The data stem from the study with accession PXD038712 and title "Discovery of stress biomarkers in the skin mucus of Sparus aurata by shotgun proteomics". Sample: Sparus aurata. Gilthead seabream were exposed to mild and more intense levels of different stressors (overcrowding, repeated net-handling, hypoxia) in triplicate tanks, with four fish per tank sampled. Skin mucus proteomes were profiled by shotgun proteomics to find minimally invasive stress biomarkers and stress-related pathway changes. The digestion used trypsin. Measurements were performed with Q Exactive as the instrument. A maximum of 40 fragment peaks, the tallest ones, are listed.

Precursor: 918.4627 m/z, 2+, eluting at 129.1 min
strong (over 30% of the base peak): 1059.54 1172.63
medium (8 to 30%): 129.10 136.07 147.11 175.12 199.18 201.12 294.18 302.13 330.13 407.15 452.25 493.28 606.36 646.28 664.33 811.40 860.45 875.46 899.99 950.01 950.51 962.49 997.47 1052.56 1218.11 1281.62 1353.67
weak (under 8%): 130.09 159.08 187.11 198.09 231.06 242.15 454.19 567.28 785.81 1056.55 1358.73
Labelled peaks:
* 147.11 = y1
* 294.18 = y2
* 493.28 = y4
* 606.36 = y5
* 875.46 = y8
* 962.49 = y9
* 1059.54 = y10
* 1172.63 = y11
* 1358.73 = y13
* 159.08 = b2
* 129.10 = y1-H2O
* 130.09 = y1-NH3
* 198.09 = b3-H2O
* 646.28 = b7-H2O
* 187.11 = int(SV)
* 302.13 = int(DSV)
* 407.15 = int(SGFD)
* 454.19 = int(PSGPD)
* 567.28 = int(PSGPDI)
Match: ASGFDSVLPSGPDIAQFK [0.99]
Molecular formula: C83H126N20O27; Theoretical neutral mass: 1834.9101 Da; Precursor mass error: +0.4 ppm; Matched intensity: 54%; Cleavages seen: 10 of 17; Species: Sparus aurata; Order not fixed by the main ion series: A1-S2, G3-D5, S6-V7, G11-D13, A15-Q16